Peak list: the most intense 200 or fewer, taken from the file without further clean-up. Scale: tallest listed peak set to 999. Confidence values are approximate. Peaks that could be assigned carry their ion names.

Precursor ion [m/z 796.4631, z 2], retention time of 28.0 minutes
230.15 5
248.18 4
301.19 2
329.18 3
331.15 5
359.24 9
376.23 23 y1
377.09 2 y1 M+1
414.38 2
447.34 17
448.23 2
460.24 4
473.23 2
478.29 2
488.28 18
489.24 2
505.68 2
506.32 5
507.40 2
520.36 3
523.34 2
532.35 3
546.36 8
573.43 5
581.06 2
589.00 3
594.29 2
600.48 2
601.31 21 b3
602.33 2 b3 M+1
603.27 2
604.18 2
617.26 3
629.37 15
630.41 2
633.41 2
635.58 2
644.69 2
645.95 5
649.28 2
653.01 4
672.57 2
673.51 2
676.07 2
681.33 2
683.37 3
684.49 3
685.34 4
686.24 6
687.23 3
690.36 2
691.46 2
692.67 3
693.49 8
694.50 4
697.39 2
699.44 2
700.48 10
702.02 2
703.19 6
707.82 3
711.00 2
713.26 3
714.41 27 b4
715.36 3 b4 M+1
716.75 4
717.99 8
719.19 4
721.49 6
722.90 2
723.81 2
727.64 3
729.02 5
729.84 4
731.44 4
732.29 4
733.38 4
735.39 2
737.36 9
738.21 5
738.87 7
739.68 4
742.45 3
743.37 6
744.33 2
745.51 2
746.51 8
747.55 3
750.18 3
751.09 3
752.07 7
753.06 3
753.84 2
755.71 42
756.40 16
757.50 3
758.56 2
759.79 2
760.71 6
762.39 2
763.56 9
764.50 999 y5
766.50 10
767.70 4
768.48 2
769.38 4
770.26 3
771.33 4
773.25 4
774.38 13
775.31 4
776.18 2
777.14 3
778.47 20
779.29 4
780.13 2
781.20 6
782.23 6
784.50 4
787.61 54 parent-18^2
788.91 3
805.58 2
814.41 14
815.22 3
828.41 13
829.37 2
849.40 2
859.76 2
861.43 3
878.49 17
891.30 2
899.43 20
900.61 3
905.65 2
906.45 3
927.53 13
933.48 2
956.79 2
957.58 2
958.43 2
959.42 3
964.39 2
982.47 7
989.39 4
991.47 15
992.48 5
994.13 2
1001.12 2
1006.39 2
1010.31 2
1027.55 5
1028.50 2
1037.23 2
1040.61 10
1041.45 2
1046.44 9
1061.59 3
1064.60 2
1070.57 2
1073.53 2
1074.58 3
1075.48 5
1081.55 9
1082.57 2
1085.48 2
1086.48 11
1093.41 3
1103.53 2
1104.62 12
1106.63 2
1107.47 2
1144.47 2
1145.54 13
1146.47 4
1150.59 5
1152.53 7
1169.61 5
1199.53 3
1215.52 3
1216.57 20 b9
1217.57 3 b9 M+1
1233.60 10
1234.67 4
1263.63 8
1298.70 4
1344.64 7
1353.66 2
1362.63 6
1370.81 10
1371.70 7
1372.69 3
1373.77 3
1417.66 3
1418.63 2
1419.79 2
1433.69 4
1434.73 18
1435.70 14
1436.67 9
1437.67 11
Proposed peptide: (+229.16)-EELLNAM(+15.99)VAK(+229.16) [high, 99%]
Elemental formula: C64[13C]8H124N14[15N]2O21S; Share of listed intensity explained: 55%; Bonds covered: 4 of 9; From protein: Coronin-7 (CORO7, P57737); Protein's organism: Homo sapiens; Neutral mass: 1590.912 Da

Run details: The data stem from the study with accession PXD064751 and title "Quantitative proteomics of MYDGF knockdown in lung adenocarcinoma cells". The biological material was derived from Homo sapiens. Digested with trypsin. Measured on Orbitrap Fusion Lumos (CID). Expect fragment mass errors of up to 0.5 m/z.